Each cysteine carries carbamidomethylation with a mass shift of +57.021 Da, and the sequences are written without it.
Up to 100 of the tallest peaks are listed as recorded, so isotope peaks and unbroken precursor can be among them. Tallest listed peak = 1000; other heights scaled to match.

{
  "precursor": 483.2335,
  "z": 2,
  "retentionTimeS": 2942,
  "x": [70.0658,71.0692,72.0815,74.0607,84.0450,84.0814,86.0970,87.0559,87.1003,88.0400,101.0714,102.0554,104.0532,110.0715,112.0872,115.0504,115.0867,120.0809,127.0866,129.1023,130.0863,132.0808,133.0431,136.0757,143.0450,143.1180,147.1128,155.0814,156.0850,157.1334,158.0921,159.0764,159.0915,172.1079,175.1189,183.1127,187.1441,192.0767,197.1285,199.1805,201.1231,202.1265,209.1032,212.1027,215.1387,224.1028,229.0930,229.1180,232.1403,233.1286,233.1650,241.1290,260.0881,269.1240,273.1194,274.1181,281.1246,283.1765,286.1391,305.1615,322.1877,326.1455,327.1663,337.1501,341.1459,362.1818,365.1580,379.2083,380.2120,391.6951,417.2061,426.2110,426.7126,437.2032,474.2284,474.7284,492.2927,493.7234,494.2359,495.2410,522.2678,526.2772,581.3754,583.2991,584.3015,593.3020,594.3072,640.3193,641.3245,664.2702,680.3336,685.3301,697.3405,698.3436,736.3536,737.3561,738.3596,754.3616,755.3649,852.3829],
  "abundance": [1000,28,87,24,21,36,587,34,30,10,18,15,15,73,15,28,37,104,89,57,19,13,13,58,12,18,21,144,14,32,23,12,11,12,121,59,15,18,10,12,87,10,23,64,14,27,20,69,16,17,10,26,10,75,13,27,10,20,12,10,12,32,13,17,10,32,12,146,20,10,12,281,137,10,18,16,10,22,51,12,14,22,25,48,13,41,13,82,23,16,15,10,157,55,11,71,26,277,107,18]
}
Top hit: GGPGGGGFGFR [high]
Modifications: none
Precursor error: +1.0 ppm
Bond coverage: 9 of 10
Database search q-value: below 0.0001
From protein: Eukaryotic translation initiation factor 4H (eif4h, A0A8P4KRR1)
Protein's organism: Dicentrarchus labrax
Neutral mass: 964.452 Da
Order not shown by the fragments: none
Interpreted peaks:
- imm P, 70.0658
- imm P iso1, 71.0692
- a2, 87.0559
- imm R-17, 112.0872
- b2, 115.0504
- imm F, 120.0809
- int GP-28, 127.0866
- int GP, 155.0814
- int GP iso1, 156.0850
- y1-17, 158.0921
- y1, 175.1189
- b3, 212.1027
- int GGGG, 229.0930
- a4, 241.1290
- b4, 269.1240
- y2-17, 305.1615
- y2, 322.1877
- b5, 326.1455
- y3-17, 362.1818
- b6-18, 365.1580
- y3, 379.2083
- y3 iso1, 380.2120
- y9^2+, 426.2110
- y9^2+ iso1, 426.7126
- parent-18^2+, 474.2284
- parent-18^2+ iso1, 474.7284
- y4, 526.2772
- y5, 583.2991
- y5 iso1, 584.3015
- y6, 640.3193
- y6 iso1, 641.3245
- y7, 697.3405
- y7 iso1, 698.3436
- y8, 754.3616
- y8 iso1, 755.3649

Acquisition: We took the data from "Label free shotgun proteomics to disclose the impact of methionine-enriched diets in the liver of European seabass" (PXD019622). Sample: Dicentrarchus labrax. Recorded for this sample: material: liver; time: 85 days of feeding. Peptides were produced with trypsin as the protease. Recorded on Q Exactive.